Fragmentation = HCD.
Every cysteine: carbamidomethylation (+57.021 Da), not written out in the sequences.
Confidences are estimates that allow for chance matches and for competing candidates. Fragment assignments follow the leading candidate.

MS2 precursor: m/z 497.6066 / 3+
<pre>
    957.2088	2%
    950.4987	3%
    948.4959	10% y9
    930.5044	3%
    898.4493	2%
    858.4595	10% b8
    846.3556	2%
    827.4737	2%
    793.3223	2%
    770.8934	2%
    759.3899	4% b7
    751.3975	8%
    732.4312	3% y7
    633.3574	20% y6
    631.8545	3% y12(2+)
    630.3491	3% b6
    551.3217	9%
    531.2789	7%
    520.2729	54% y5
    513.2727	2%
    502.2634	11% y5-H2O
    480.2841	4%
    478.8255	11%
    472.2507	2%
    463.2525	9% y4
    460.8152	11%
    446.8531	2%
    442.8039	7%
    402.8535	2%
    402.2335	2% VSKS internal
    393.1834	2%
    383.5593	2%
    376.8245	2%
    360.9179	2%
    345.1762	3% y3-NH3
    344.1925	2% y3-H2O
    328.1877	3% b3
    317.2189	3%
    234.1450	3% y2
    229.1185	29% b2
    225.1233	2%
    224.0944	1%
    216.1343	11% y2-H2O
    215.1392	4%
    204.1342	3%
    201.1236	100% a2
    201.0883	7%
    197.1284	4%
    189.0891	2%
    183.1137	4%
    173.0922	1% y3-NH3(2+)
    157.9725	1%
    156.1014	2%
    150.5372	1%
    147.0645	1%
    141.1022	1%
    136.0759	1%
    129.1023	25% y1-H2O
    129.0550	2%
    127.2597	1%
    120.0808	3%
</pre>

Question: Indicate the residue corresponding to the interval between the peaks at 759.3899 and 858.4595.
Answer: Peak-to-peak difference 99.0696; matches valine (V), residue mass 99.0684.

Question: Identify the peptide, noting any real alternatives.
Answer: DLVSKSEVLGTQSK [99%]

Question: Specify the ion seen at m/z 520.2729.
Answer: You are looking at y5 at m/z 520.2729, which corresponds to the last 5 residues (GTQSK), charge 1+.

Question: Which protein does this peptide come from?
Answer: Synaptobrevin homolog YKT6 (YKT6, O15498), residues 169 to 182.

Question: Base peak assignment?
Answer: The ion at m/z 201.1236 is a2, corresponding to the first 2 residues (DL), charge 1+, minus CO.

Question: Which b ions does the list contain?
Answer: b2, b3, b6, b7 and b8.